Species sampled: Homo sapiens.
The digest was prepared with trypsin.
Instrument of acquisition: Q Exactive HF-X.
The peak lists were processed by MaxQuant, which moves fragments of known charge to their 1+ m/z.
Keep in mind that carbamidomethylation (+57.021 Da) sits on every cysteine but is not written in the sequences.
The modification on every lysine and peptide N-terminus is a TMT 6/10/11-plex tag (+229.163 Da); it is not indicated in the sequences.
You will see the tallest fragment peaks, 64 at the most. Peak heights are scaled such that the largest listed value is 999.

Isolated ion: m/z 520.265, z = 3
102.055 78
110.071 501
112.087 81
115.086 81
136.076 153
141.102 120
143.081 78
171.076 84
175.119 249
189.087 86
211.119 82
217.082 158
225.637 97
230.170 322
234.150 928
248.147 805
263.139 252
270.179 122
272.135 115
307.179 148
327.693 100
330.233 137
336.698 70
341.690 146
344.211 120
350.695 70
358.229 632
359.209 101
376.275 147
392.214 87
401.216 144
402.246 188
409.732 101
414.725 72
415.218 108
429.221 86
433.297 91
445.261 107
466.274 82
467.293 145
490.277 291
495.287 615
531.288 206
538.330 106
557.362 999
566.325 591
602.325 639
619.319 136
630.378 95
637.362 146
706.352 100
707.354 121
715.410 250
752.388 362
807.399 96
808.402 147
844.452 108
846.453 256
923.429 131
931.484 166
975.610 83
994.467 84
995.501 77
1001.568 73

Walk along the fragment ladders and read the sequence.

For the precursor at m/z 520.265 in charge state 3+, the neutral mass is 1557.773 Da.

Starting from water plus a proton (19.018), the y series reads from the C-terminus:
y2 263.139: +244.121 = a gap (could be F + P, or L/I + M, in either order)
y4 490.277: +227.138 = a gap (could be A + R, or L/I + N, or Q + V, in either order)
y5 619.319: +129.042 = E
y6 706.352: +87.033 = S
y7 807.399: +101.047 = T
The gap from the last y ion to the whole peptide (MH+) is 751.38, which corresponds to residues not identified by this step

Take a proton (1.007) as the start and read the b series from the N-terminus:
b1 358.229: +357.222 = Q with the terminal +229.16
b2 495.287: +137.058 = H
b3 566.325: +71.038 = A
b4 637.362: +71.037 = A
b5 752.388: +115.026 = D

What the steps support is QHAADTSE<gap 227.138><gap 244.121>; they leave the rest open.

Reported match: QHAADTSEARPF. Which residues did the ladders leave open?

Gap 227.138 -> AR (227.138)
Gap 244.121 -> PF (244.121)
Whole peptide: calculated 1557.774 Da, measured 1557.773.

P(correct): 0.99
Fragment matches:
102.055	E immonium
110.071	H immonium
112.087	R-NH3 immonium
230.170	cleaved tag
248.147	b2²⁺
263.139	y2
330.233	a1
358.229	b1
467.293	a2
490.277	y4
495.287	b2
538.330	a3
566.325	b3
619.319	y5
637.362	b4
706.352	y6
752.388	b5
807.399	y7